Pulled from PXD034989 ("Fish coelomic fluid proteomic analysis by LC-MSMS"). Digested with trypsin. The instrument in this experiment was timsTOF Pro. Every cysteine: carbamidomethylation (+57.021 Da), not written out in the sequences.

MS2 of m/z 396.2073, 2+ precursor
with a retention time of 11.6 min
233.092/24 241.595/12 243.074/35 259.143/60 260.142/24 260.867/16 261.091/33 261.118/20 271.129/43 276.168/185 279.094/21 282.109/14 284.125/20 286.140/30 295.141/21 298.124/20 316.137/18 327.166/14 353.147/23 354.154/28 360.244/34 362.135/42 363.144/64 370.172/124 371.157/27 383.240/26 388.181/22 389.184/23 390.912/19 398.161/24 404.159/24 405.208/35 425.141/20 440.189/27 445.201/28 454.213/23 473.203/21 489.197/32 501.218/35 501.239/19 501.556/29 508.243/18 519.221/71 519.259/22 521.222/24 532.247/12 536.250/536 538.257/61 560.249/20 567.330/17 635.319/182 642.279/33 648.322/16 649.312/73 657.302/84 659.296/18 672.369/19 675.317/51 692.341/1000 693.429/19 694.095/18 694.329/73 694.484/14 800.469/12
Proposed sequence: VGVMETR
Reliability: 0.99
Modifications: none | Formula: C32H58N10O11S | Error: -0.9 ppm | Explained intensity: 58% | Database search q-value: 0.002 | Observed mass: 790.400 Da
Peaks accounted for:
ion	m/z
y2-NH3	259.143
internal ME	261.091
y2	276.168
y3-NH3	388.181
y3	405.208
y4-NH3	519.221
y4	536.250
y5	635.319
y6-NH3	675.317
y6	692.341